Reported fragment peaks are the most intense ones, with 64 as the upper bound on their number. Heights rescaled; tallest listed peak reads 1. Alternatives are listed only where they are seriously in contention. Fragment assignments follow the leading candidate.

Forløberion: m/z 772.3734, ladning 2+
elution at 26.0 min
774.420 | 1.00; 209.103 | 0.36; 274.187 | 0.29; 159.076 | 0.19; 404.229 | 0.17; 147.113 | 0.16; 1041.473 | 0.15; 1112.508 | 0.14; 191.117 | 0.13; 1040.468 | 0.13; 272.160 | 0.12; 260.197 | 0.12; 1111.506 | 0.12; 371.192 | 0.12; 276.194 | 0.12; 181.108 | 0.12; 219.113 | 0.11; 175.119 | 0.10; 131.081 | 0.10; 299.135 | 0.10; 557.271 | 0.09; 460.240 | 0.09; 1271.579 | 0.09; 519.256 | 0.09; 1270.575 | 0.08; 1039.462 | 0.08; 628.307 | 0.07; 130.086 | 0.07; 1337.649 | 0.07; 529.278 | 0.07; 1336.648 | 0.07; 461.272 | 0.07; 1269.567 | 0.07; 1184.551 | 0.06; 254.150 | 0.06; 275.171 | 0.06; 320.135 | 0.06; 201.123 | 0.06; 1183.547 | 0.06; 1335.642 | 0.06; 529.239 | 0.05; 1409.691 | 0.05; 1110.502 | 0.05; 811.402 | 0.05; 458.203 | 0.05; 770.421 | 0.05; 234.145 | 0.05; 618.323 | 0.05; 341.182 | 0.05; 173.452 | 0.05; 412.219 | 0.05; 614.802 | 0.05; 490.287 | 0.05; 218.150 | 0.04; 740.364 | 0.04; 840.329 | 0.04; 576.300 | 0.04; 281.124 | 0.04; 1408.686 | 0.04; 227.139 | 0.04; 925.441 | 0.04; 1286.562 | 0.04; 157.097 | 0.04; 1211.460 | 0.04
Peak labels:
147.113,y1
260.197,y2
490.287,y4
1335.642,y11
209.103,b2
840.329,b7
130.086,y1-NH3
320.135,b3-H2O
181.108,a2
1336.648,y11 13C
1337.649,y11 13C2
Proposed peptide: HAEQENMTLTELK
Confidence: fairly confident
Next best: none found
Modifications: none
Chemical formula: C64H106N18O24S
Calculated monoisotopic mass: 1542.7348 Da
Precursor mass error: -1.7 ppm
Intensity explained: 18%
Backbone bonds with an ion: 5 of 12
Protein match: N(4)-acetylcytidine amidohydrolase (yqfB, P67604)
Protein positions: 70-82
Residues the ladder does not order: H1-A2, E3-M7, T8-L9, T10-E11

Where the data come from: Sample origin: Escherichia coli. Conditions of this sample: material: cells; medium: M9 minimal medium with glucose; extract: TCA-acetone protein extract, FASP tryptic digest; treatment: 13C-glucose labelling; dose: 5% 13C atom abundance. The proteins underwent trypsin digestion. Fragment spectra were generated by HCD and measured on Orbitrap Fusion.